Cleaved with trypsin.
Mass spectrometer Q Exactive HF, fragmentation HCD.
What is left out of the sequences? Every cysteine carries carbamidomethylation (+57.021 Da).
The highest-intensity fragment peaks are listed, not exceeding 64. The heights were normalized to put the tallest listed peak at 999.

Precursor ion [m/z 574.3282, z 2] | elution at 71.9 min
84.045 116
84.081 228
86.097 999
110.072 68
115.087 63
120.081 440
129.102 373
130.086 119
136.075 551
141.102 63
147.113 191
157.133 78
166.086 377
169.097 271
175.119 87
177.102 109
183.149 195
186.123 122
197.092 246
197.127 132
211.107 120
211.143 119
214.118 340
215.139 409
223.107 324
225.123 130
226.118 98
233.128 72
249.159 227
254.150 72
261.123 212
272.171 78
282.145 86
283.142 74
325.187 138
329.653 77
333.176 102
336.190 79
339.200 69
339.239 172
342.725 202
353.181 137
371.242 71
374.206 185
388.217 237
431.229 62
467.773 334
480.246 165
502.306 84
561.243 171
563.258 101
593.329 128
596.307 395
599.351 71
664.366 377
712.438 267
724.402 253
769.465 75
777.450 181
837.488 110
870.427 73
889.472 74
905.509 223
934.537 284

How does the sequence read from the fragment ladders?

For precursor m/z 574.3282 and charge 2+: neutral mass 1146.642 Da.

y-ion ladder, read starting at the C-terminus, from H2O plus a proton (19.018):
y1 166.086: +147.068 = F
y2 223.107: +57.021 = G
y3 336.190: +113.083 = L/I
y5 596.307: +260.117 = possibly L/I + M(+15.99), or P + Y
y6 724.402: +128.095 = K
y7 837.488: +113.086 = L/I
y8 934.537: +97.049 = P
From the end of the y ladder to the whole peptide (MH+): 213.11 = possibly G + R, or N + V

Sequence with mass gaps: <213.11>PLK<260.117>LGF. L stands for leucine or isoleucine, which have the same mass.

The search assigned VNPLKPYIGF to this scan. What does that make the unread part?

213.11: VN, 213.111 by calculation
260.117: PY, 260.116 by calculation
The whole peptide comes to 1146.644 Da, against 1146.642 measured.

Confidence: 0.99
Peak labels:
mz,ion
84.08,K-NH3 immonium
86.10,L/I immonium
120.08,F immonium
136.08,Y immonium
166.09,y1
183.15,internal PL-CO
186.12,a2
197.09,b2-NH3
211.14,internal PL
214.12,b2
223.11,y2
233.13,internal PY-CO
261.12,internal PY
325.19,internal NPL
336.19,y3
339.24,internal PLK
374.21,internal PYI
431.23,internal PYIG
467.77,y8++
596.31,y5
599.35,internal PLKPY
712.44,internal PLKPYI
724.40,y6
837.49,y7
934.54,y8